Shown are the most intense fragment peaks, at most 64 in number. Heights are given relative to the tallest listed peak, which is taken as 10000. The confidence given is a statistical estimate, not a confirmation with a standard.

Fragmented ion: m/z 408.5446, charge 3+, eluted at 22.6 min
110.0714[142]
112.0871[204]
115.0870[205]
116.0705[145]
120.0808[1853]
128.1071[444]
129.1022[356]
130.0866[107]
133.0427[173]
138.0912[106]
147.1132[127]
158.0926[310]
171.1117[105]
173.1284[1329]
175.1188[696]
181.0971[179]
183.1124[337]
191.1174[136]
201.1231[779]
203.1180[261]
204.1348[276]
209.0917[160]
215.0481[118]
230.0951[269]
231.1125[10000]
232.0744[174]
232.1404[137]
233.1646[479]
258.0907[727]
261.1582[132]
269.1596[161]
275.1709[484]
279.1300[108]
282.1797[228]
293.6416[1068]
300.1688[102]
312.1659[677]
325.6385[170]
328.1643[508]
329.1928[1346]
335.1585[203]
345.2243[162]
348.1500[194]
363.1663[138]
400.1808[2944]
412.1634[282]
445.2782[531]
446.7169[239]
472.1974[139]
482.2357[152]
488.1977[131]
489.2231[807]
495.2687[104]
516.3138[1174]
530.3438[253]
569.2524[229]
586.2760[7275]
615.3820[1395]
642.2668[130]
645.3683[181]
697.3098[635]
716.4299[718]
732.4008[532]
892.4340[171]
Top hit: LFAC(cam)SNK(cm)IGR (confidence 0.40)
Precursor neutral mass: 1222.612 Da
Interpreted peaks:
110.0714[142] (?)
112.0871[204] (imm. R-NH3)
115.0870[205] (?)
116.0705[145] (?)
120.0808[1853] (imm. F)
128.1071[444] (?)
129.1022[356] (?)
130.0866[107] (?)
133.0427[173] (imm. C(cam))
138.0912[106] (?)
147.1132[127] (?)
158.0926[310] (y1-NH3)
171.1117[105] (?)
173.1284[1329] (?)
175.1188[696] (y1)
181.0971[179] (?)
183.1124[337] (?)
191.1174[136] (?)
201.1231[779] (?)
203.1180[261] (?)
204.1348[276] (?)
209.0917[160] (?)
215.0481[118] (?)
230.0951[269] (?)
231.1125[10000] (?)
232.0744[174] (?)
232.1404[137] (y2)
233.1646[479] (a2)
258.0907[727] (?)
261.1582[132] (b2)
269.1596[161] (?)
275.1709[484] (?)
279.1300[108] (?)
282.1797[228] (?)
293.6416[1068] (?)
300.1688[102] (?)
312.1659[677] (?)
325.6385[170] (?)
328.1643[508] (?)
329.1928[1346] (?)
335.1585[203] (?)
345.2243[162] (y3)
348.1500[194] (?)
363.1663[138] (?)
400.1808[2944] (?)
412.1634[282] (?)
445.2782[531] (?)
446.7169[239] (y7++)
472.1974[139] (?)
482.2357[152] (y8++)
488.1977[131] (?)
489.2231[807] (?)
495.2687[104] (?)
516.3138[1174] (?)
530.3438[253] (?)
569.2524[229] (?)
586.2760[7275] (?)
615.3820[1395] (?)
642.2668[130] (?)
645.3683[181] (y5)
697.3098[635] (?)
716.4299[718] (?)
732.4008[532] (y6)
892.4340[171] (y7)

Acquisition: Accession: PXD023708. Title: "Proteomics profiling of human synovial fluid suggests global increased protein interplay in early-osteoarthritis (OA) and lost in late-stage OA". The sample was sourced from Homo sapiens. The study profiles the synovial fluid proteome of patients with late-stage knee osteoarthritis (arthroplasty), early knee osteoarthritis (arthroscopy for degenerative meniscal tear) and deceased controls without knee osteoarthritis. It examines differential expression and protein co-expression across the groups. Samples were measured mainly by data-independent acquisition, with some data-dependent runs. Hyaluronidase treatment, MARS Hu7 depletion, reduction/alkylation, ethanol precipitation, trypsin digestion, 30 kDa filter and C18 cleanup, iRT spike-in; EASY-nLC 1000 nano C18 125 min gradient on Q Exactive HF-X, DIA and DDA. Proteins were proteolysed with trypsin. Instrument used: Q Exactive HF-X. Fragmentation used: HCD.